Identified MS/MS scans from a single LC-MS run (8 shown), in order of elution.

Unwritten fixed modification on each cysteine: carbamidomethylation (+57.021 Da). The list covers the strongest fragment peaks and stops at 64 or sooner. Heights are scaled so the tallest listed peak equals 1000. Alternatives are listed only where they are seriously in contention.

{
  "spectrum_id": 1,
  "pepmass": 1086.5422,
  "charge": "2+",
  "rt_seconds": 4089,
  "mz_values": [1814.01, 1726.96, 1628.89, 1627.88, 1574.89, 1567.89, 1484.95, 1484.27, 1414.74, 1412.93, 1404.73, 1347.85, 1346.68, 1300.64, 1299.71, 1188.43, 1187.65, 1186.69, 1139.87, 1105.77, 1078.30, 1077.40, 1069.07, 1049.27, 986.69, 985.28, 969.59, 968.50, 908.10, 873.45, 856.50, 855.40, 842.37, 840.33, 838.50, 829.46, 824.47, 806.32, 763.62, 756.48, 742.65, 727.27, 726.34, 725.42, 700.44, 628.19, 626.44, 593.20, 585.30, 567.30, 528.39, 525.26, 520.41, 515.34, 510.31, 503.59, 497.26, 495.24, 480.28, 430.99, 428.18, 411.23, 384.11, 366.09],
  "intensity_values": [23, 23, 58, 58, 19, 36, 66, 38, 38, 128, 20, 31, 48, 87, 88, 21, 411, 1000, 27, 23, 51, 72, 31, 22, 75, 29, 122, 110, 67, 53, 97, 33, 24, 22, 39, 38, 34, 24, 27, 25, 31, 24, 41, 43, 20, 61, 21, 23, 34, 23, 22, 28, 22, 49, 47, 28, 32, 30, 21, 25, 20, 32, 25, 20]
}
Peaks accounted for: 528.39 (b5-NH3) | 585.30 (b6-NH3) | 700.44 (y6) | 829.46 (y7) | 856.50 (b9-NH3) | 873.45 (b9) | 968.50 (b10-H2O) | 969.59 (b10-NH3) | 986.69 (b10) | 1186.69 (y10) | 1187.65 (y10 M+1) | 1299.71 (y11) | 1300.64 (y11 M+1) | 1412.93 (y12) | 1627.88 (y15) | 1628.89 (y15 M+1) | 1726.96 (y16) | 1814.01 (y17)
Plausible peptides:
* QMVSVGSALIPFLEHDDASR	0.90
Modifications: none; Molecular formula: C94H150N26O31S; Precursor mass error: +0.8 ppm; Organism: Cutibacterium granulosum; Precursor neutral mass: 2171.070 Da

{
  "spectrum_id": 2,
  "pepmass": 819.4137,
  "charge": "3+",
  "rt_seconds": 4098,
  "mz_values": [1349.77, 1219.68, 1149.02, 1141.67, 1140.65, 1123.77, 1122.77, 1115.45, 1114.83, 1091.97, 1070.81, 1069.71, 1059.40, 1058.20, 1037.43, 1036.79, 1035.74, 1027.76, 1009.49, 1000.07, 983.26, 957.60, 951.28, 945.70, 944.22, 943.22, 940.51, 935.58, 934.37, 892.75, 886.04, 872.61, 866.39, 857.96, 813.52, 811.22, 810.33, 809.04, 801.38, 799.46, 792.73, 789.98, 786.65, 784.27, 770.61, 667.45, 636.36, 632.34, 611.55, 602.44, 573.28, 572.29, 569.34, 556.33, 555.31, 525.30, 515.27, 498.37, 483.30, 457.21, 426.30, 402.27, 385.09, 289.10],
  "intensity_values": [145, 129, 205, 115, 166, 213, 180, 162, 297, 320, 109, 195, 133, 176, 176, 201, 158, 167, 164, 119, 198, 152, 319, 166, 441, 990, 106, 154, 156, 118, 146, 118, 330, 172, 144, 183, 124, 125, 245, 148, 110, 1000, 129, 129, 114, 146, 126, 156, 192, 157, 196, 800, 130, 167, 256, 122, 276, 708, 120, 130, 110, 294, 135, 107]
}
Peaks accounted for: 385.09 (b4) | 426.30 (y4-H2O) | 525.30 (b6-H2O) | 572.29 (y9(2+)) | 799.46 (b16-H2O(2+) or y14-H2O(2+)) | 872.61 (y15(2+)) | 957.60 (y17(2+)) | 1035.74 (b20(2+)) | 1036.79 (y19(2+)) | 1091.97 (b21(2+))
Plausible peptides:
* IGDVSAAVQASVESWDHPYGIVR	0.90
Modifications: none; Molecular formula: C109H166N30O35; Precursor mass error: +2.5 ppm; Organism: Cutibacterium granulosum; Precursor neutral mass: 2455.219 Da

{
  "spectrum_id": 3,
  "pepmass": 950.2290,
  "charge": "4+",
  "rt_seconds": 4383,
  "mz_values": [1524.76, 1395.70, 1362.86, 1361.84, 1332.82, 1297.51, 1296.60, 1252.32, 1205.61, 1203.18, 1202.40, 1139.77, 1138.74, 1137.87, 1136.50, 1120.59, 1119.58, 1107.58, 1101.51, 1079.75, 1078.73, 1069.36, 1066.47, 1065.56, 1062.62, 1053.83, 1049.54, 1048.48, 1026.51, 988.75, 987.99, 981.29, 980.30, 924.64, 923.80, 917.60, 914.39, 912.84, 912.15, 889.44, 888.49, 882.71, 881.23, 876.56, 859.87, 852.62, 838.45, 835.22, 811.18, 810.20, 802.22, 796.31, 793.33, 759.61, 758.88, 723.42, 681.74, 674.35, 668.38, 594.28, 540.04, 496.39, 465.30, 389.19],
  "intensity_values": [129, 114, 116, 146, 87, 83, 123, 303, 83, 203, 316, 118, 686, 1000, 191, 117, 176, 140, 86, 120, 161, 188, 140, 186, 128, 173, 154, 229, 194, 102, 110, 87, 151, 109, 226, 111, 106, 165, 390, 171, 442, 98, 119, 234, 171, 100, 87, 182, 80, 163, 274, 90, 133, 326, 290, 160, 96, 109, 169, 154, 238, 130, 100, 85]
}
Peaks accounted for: 465.30 (b3) | 496.39 (y4) | 540.04 (y10(2+)) | 594.28 (b4) | 668.38 (y6) | 723.42 (b5) | 759.61 (y14(2+)) | 810.20 (y15(2+)) | 852.62 (y8) | 859.87 (y16(2+)) | 888.49 (y24(3+)) | 912.15 (y25(3+)) | 923.80 (y17(2+)) | 980.30 (y18(2+)) | 987.99 (y27(3+)) | 1048.48 (b8-NH3) | 1049.54 (b8-NH3 M+1) | 1053.83 (y19(2+)) | 1065.56 (b8) | 1066.47 (b8 M+1) | 1078.73 (y10) | 1079.75 (y10 M+1) | 1136.50 (b9) | 1137.87 (y21(2+)) | 1202.40 (y22(2+)) | 1296.60 (b10) | 1297.51 (b10 M+1) | 1361.84 (y13) | 1362.86 (y13 M+1) | 1395.70 (b11) | 1524.76 (b12)
Plausible peptides:
* MFWEENDLACVEPAFIQVTRPSVPEALTALHAR	0.99
Modifications: only the fixed ones; Molecular formula: C170H261N45O50S2; Precursor mass error: +4.3 ppm; Precursor neutral mass: 3796.887 Da

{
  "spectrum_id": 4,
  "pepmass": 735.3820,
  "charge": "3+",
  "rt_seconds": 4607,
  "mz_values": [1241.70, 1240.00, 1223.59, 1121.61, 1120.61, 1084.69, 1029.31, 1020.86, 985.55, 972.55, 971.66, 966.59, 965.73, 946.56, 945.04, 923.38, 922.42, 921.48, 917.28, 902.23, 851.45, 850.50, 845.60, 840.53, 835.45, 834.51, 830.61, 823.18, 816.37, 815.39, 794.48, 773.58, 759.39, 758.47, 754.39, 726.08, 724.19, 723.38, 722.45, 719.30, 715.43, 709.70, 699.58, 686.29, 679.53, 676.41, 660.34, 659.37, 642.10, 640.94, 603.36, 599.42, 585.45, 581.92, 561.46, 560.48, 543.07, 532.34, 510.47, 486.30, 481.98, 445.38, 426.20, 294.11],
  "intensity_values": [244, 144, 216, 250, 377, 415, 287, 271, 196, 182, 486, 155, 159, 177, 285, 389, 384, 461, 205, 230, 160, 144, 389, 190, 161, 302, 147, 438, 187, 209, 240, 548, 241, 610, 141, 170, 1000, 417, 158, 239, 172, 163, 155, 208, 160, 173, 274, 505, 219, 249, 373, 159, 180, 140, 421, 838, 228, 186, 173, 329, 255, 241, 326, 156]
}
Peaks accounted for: 486.30 (b10(2+)) | 532.34 (y4) | 543.07 (b11(2+)) | 560.48 (b5) | 659.37 (b6) | 660.34 (b6 M+1) | 679.53 (y5) | 724.19 (y13(2+)) | 758.47 (b7) | 759.39 (b7 M+1) | 773.58 (y14(2+)) | 794.48 (y6) | 815.39 (b8) | 823.18 (y15(2+)) | 945.04 (y17(2+)) | 971.66 (b10) | 972.55 (b10 M+1) | 1084.69 (b11) | 1120.61 (y9) | 1121.61 (y9 M+1)
Plausible peptides:
* SDIMIVVGGVIPTQDFDELR	0.99
Modifications: none; Molecular formula: C97H158N24O32S; Precursor mass error: +2.1 ppm; Organism: Cutibacterium granulosum; Precursor neutral mass: 2203.124 Da

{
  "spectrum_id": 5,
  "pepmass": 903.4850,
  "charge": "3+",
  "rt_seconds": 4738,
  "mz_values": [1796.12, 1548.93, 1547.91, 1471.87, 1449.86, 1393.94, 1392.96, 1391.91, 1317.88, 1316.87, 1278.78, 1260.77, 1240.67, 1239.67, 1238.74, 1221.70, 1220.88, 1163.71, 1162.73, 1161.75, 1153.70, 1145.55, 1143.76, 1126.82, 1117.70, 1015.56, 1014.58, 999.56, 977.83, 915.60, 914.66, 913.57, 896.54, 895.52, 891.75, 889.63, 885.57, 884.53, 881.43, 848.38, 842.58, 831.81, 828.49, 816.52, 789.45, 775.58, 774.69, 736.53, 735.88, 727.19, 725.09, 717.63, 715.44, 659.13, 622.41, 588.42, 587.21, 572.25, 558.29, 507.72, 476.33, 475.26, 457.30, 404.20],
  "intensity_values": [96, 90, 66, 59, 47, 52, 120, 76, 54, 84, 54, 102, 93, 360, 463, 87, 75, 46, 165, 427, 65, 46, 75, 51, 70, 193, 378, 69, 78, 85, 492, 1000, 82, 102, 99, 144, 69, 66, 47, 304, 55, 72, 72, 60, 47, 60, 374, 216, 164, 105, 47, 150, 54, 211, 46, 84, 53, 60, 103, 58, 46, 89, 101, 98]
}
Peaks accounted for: 404.20 (y3) | 457.30 (y4-H2O or y8(2+)) | 475.26 (y4) | 588.42 (y5) | 717.63 (y6) | 725.09 (b13(2+)) | 727.19 (y13-H2O(2+)) | 735.88 (y13(2+)) | 774.69 (b14(2+)) | 816.52 (y7) | 848.38 (b15(2+)) | 881.43 (b8) | 889.63 (b16-H2O(2+)) | 895.52 (y8-H2O) | 913.57 (y8) | 1014.58 (y9) | 1015.56 (y9 M+1) | 1117.70 (b20(2+)) | 1143.76 (y10-H2O) | 1161.75 (y10) | 1162.73 (y10 M+1) | 1238.74 (b11) | 1239.67 (b11 M+1) | 1260.77 (y11) | 1547.91 (b14) | 1796.12 (b16)
Plausible peptides:
* EGETVDLHIMIPLVFTPVELATQR	0.90
Modifications: none; Molecular formula: C122H198N30O37S; Precursor mass error: +2.8 ppm; Precursor neutral mass: 2707.433 Da

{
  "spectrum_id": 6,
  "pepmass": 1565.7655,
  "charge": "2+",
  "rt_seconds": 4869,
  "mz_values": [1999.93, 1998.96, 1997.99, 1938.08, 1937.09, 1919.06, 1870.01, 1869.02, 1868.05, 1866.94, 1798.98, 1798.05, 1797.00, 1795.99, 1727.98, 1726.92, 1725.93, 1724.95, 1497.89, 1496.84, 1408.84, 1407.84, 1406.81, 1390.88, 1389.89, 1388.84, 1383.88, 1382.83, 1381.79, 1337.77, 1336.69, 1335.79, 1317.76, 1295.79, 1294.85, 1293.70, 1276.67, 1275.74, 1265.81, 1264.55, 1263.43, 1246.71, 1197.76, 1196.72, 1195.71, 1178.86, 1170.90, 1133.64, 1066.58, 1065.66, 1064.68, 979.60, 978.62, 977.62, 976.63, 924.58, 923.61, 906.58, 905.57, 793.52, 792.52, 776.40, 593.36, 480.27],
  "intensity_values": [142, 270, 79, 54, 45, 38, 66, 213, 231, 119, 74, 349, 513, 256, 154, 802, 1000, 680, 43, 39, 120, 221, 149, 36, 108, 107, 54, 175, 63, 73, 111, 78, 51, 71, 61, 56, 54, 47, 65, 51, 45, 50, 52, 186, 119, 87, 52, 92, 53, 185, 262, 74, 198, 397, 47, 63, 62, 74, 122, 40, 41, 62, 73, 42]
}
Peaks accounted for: 480.27 (y4) | 593.36 (y5) | 776.40 (b7) | 793.52 (y7) | 905.57 (b8-H2O) | 906.58 (b8-H2O M+1) | 923.61 (b8) | 977.62 (y9) | 978.62 (y9 M+1) | 1064.68 (y10) | 1065.66 (y10 M+1) | 1133.64 (b10) | 1195.71 (y11) | 1246.71 (b11-H2O) | 1276.67 (y12-H2O) | 1294.85 (y12) | 1317.76 (b12-H2O) | 1335.79 (b12) | 1381.79 (y13) | 1388.84 (b13-H2O) | 1406.81 (b13) | 1496.84 (y14) | 1497.89 (y14 M+1) | 1724.95 (y16) | 1795.99 (y17) | 1866.94 (y18) | 1997.99 (y19)
Plausible peptides:
* IDALTFDFPIMAAPMDSVMSPSTVIEFGK	0.99
Modifications: none; Molecular formula: C142H220N30O43S3; Precursor mass error: +1.7 ppm; Precursor neutral mass: 3129.516 Da

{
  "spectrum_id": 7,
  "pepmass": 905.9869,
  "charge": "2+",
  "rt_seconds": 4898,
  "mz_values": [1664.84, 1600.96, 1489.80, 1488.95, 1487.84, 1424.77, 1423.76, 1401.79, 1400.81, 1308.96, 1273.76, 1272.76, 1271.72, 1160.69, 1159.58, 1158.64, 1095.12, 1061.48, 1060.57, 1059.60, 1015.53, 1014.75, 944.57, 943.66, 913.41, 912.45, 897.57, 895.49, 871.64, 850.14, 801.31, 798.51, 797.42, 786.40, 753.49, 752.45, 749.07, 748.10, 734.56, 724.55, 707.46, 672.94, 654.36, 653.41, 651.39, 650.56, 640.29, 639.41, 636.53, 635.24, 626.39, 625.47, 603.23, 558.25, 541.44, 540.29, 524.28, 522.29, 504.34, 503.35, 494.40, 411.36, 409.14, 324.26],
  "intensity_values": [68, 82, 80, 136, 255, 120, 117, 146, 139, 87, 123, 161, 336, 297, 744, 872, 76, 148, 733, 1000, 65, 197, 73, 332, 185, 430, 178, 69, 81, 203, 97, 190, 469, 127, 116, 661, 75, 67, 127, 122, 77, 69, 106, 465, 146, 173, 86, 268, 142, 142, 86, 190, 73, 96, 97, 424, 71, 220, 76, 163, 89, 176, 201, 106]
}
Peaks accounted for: 324.26 (b3) | 411.36 (b4) | 503.35 (y4) | 522.29 (b5-H2O) | 540.29 (b5) | 541.44 (b5 M+1) | 625.47 (a6) | 636.53 (y10(2+)) | 650.56 (y5) | 653.41 (b6) | 654.36 (b6 M+1) | 724.55 (a7) | 734.56 (b7-H2O) | 752.45 (b7) | 753.49 (b7 M+1) | 797.42 (y6) | 798.51 (y6 M+1) | 801.31 (y13(2+)) | 895.49 (y7-NH3) | 912.45 (y7) | 913.41 (y7 M+1) | 1014.75 (b9) | 1059.60 (y8) | 1060.57 (y8 M+1) | 1158.64 (y9) | 1159.58 (y9 M+1) | 1271.72 (y10) | 1272.76 (y10 M+1) | 1400.81 (y11) | 1401.79 (y11 M+1) | 1423.76 (b12) | 1424.77 (b12 M+1) | 1487.84 (y12) | 1488.95 (y12 M+1) | 1600.96 (y13) | 1664.84 (b14)
Plausible peptides:
* LPLSEIVFDFFDQLK	0.99
Modifications: none; Molecular formula: C88H131N17O24; Precursor mass error: +2.2 ppm; Organism: Cutibacterium granulosum; Precursor neutral mass: 1809.959 Da

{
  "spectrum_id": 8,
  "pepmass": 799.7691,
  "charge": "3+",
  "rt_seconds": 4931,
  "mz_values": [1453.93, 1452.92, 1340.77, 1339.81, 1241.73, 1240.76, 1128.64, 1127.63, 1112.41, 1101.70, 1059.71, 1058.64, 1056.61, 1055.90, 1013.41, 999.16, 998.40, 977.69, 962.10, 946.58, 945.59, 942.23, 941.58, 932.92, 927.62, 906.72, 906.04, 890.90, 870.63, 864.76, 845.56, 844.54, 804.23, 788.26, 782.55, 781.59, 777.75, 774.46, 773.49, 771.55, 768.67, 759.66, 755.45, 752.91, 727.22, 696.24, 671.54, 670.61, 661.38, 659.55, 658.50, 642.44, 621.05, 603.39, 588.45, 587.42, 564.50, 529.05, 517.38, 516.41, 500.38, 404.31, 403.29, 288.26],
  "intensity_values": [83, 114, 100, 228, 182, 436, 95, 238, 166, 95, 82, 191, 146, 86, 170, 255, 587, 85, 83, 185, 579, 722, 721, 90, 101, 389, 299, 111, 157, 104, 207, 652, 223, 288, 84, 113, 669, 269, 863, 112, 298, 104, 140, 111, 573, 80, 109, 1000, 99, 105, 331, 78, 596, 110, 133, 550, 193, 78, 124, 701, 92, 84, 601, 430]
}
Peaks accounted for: 288.26 (y2) | 403.29 (y3) | 404.31 (y3 M+1) | 516.41 (y4) | 517.38 (y4 M+1) | 529.05 (b10(2+)) | 564.50 (b11(2+)) | 587.42 (y5) | 588.45 (y5 M+1) | 621.05 (b12(2+)) | 658.50 (y6) | 659.55 (y6 M+1) | 661.38 (b13-H2O(2+)) | 670.61 (b13(2+)) | 727.22 (b14(2+)) | 755.45 (y7-H2O) | 768.67 (b15-H2O(2+)) | 773.49 (y7) | 774.46 (y7 M+1) | 777.75 (b15(2+)) | 804.23 (b16-H2O(2+)) | 844.54 (y8) | 845.56 (y8 M+1) | 870.63 (b17(2+)) | 906.04 (b18(2+)) | 927.62 (b9) | 941.58 (b19(2+)) | 945.59 (y9) | 946.58 (y9 M+1) | 962.10 (y18-H2O(2+)) | 998.40 (b20(2+)) | 1056.61 (b10) | 1058.64 (y10) | 1059.71 (y10 M+1) | 1112.41 (b22(2+)) | 1127.63 (b11) | 1128.64 (b11 M+1) | 1240.76 (b12) | 1241.73 (b12 M+1) | 1339.81 (b13) | 1340.77 (b13 M+1) | 1452.92 (b14) | 1453.93 (b14 M+1)
Plausible peptides:
* QGTGLDELLEAIVLTADAALDLR	0.99
Modifications: none; Molecular formula: C104H177N27O37; Precursor mass error: +2.3 ppm; Precursor neutral mass: 2396.285 Da

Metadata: The sample was sourced from Cutibacterium granulosum DSM 20700. The peptides result from digestion with trypsin. Instrument: Orbitrap Fusion Lumos (fragmentation by CID). Fragment masses are of low resolution, good to about 0.5 m/z.